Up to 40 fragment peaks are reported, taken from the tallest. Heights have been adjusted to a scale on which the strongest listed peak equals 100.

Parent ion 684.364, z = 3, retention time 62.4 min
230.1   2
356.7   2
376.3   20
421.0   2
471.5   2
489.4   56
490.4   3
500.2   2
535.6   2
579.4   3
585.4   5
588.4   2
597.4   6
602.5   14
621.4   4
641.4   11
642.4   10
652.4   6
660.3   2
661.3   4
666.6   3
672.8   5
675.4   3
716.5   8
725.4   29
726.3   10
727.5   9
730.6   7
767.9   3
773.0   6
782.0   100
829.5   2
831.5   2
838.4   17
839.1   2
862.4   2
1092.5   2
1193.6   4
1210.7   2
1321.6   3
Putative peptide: [+42.0106]-M[+15.9949]EADK[+229.1629]DDTQQILK[+229.1629] [confident]
Modifications: acetylation on the N-terminus, oxidation on M1, a TMT 6/10/11-plex tag on K5 and a TMT 6/10/11-plex tag on K13
Bond coverage: 9 of 12
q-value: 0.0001
From protein: N-myc-interactor (NMI, Q13287)
Protein's organism: Homo sapiens
Explained peaks: 782.0 = b11²⁺; 489.4 = y2; 725.4 = b10²⁺; 376.3 = y1; 838.4 = b12²⁺; 602.5 = y3; 716.5 = b10-H2O²⁺; 730.6 = y4; 597.4 = b8²⁺; 773.0 = b11-H2O²⁺; 652.4 = b9-H2O²⁺; 585.4 = y3-NH3; 621.4 = y12³⁺; 1193.6 = b8; 661.3 = b9²⁺; 1321.6 = b9; 490.4 = y2+i; 588.4 = b8-H2O²⁺; 1092.5 = b7; 862.4 = b5; 829.5 = b12-H2O²⁺; 831.5 = y10²⁺; 471.5 = y2-H2O

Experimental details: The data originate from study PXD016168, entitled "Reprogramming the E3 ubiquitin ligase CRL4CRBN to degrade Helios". Biological source: Homo sapiens. Conditions of this sample: run type: fraction series; strain: Jurkat; material: cells; health: T-cell acute lymphoblastic leukemia cell line; time: 4 hours; tmt channels: vehicle (DMSO) x3, ALV1 1 µM, ALV2 1 µM; fraction: 8. Cleaved with trypsin. Tandem mass spectra were obtained on Orbitrap Fusion Lumos by means of CID fragmentation. Fragments were measured at unit resolution, so match them within 0.5 m/z.